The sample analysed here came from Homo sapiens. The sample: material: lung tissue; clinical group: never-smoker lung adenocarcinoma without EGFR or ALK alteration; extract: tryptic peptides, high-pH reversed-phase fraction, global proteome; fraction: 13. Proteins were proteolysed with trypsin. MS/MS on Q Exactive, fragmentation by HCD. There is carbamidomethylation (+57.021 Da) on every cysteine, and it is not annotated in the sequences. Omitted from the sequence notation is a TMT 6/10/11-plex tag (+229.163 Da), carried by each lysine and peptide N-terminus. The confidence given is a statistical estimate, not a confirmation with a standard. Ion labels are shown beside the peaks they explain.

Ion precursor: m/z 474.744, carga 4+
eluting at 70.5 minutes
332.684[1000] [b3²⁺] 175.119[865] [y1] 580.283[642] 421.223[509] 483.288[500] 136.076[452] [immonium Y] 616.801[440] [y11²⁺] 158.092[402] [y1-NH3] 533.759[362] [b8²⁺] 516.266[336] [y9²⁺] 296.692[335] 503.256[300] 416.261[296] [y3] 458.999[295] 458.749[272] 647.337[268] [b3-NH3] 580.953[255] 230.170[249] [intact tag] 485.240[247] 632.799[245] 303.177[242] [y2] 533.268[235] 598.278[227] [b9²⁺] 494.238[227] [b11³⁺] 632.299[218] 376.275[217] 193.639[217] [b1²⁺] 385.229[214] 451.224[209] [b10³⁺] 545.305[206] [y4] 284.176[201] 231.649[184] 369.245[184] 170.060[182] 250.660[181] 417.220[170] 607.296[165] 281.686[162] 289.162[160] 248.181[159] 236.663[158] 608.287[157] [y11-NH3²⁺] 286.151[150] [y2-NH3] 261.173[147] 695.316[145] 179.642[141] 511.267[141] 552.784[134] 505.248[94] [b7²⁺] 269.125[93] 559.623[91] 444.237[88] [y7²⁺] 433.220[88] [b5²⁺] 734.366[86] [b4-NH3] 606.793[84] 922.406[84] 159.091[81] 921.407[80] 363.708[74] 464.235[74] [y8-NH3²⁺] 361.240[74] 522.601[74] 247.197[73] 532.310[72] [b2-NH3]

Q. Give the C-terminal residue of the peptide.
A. It is arginine (R).

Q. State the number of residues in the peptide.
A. Residue count: 14.

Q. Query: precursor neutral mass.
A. 1894.947 Da; that is (m/z − 1.00728) times 4.

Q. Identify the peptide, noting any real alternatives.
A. RYDSNSGGEREIQR (confidence 99%)

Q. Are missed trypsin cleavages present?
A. It contains 2, located after R1 and R10.

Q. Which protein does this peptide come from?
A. 26S proteasome regulatory subunit 4 (PSMC1, P62191), residues 294 to 307.

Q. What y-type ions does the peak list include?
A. y1, y2, y3, y4, y7, y9 and y11.